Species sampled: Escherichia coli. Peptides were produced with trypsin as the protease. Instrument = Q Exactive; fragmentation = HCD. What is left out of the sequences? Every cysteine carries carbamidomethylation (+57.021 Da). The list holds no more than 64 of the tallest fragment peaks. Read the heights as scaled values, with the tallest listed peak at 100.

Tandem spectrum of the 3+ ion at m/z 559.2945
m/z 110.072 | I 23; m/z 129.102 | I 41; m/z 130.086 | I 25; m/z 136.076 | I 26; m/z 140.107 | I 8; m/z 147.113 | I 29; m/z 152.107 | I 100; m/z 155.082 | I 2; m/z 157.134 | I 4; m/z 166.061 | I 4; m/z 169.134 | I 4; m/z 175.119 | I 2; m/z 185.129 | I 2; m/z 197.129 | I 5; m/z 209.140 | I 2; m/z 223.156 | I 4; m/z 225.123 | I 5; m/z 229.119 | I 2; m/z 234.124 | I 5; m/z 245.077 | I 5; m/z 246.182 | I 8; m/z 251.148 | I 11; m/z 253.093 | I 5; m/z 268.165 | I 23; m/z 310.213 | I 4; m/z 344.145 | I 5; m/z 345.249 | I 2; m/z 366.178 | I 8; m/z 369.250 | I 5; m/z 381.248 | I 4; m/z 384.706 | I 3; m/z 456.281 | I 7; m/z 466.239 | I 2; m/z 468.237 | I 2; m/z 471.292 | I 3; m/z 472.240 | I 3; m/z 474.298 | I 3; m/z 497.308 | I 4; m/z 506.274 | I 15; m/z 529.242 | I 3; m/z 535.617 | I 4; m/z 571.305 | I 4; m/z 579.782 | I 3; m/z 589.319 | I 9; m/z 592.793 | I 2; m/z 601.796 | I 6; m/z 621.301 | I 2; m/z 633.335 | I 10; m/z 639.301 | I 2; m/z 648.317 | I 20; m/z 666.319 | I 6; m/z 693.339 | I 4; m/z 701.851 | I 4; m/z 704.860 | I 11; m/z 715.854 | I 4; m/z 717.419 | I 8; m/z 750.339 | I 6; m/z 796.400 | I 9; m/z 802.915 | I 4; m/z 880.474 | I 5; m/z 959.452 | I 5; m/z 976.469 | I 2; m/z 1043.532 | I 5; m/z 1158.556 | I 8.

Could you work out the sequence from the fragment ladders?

The uncharged mass of the precursor at m/z 559.2945 (3+) is 1674.862 Da.

y series from the C-terminal end, starting value H2O + H+ (19.018):
y1 147.113: +128.095 = K
y2 246.182: +99.069 = V
y3 345.249: +99.067 = V
y4 474.298: +129.049 = E
y5 589.319: +115.021 = D
y6 717.419: +128.100 = K
y7 880.474: +163.055 = Y
y8 1043.532: +163.058 = Y
y9 1158.556: +115.024 = D
Remaining mass between the last y ion and MH+: 517.31 = a gap (residues unknown)

From a start of one proton (1.007), the b ions read from the N-terminal end:
b ion 268.165: +267.158 = a gap (residues unknown)
b ion 381.248: +113.083 = L/I
b ion 633.335: +252.087 = a gap, perhaps D + H
b ion 796.400: +163.065 = Y
b ion 959.452: +163.052 = Y

b 381.248 plus y 1158.556 differs from the neutral mass plus two protons by 137.07 = H

Combined: [267.158 Da]LHDYYKDEVVK. These steps give only the mass of each gap. Mass does not tell L from I, so L stands for either.

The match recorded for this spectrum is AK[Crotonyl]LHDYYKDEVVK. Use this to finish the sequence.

The gap of 267.158 is AK[Crotonyl], calculated 267.158.
Calculated mass 1674.862 Da; observed 1674.862 Da.

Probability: 99%
Peak labels: 110.07 (immonium H), 129.10 (y1-H2O), 130.09 (y1-NH3), 136.08 (immonium Y), 147.11 (y1), 229.12 (internal EV), 245.08 (internal DE), 246.18 (y2), 251.15 (b4-NH3^2), 253.09 (internal HD), 268.17 (b2), 310.21 (internal K[Crotonyl]L), 344.15 (internal DEV), 345.25 (y3), 366.18 (internal LHD), 381.25 (b3), 456.28 (y4-H2O), 472.24 (internal KDEV), 474.30 (y4), 529.24 (internal LHDY), 535.62 (y12^3), 571.31 (y5-H2O), 579.78 (y9^2), 589.32 (y5), 592.79 (b9-H2O^2), 601.80 (b9^2), 633.34 (b5), 639.30 (y10-H2O^2), 648.32 (y10^2), 666.32 (b10^2), 704.86 (y11^2), 715.85 (b11^2), 717.42 (y6), 796.40 (b6), 802.92 (y12^2), 880.47 (y7), 959.45 (b7), 1043.53 (y8), 1158.56 (y9)